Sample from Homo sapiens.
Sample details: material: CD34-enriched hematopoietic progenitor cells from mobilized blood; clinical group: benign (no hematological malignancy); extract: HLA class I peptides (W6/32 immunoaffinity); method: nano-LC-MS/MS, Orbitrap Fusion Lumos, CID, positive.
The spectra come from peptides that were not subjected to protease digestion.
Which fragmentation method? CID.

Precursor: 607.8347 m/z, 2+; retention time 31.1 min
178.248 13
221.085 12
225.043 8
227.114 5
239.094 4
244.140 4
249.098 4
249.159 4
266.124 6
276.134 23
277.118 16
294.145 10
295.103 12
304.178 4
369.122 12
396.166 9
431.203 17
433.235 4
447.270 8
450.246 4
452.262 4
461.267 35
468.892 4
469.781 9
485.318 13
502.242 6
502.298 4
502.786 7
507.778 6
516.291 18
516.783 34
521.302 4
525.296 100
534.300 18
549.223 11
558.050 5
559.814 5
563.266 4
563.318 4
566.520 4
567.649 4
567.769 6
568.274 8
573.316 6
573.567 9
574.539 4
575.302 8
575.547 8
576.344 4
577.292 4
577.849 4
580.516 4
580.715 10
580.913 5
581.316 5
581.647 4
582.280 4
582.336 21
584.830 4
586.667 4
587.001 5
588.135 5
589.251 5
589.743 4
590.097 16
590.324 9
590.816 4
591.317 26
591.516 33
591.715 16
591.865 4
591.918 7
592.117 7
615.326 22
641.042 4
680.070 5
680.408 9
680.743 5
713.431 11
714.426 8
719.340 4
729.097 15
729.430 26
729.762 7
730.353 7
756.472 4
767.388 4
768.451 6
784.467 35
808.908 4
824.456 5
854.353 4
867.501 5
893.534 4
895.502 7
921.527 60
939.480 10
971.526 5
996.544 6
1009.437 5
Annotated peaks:
ion	m/z
y2 +QF	294.145
y3 +H	431.203
y4 +A	502.242
y5 +L	615.326
y6 +D	730.353
y8 +IK	971.526
b2 +SR	244.140
b4 +IK	485.318
b6 +DL	713.431
b7 +A	784.467
b8 +H	921.527
b8 2+	461.267
b9 2+ +Q	525.296
y2-H2O	276.134
y2-NH3	277.118
b2-NH3	227.114
b5-H2O	582.336
b8-H2O 2+	452.262
b9-H2O 2+	516.291
b9-NH3 2+	516.783
a7	756.472
a8	893.534
HQ internal	266.124
LAHQ internal	450.246
Plausible peptides:
* SRIKDLAHQF | very strong, 99%
Modified residues: none
Error: -1.6 ppm
Backbone bonds with an ion: 7 of 9
From protein: ADP-ribosyl cyclase/cyclic ADP-ribose hydrolase 1 (CD38, P28907)
Residues: 126-135
Species: Homo sapiens
Order not shown by the fragments: S1-R2, I3-K4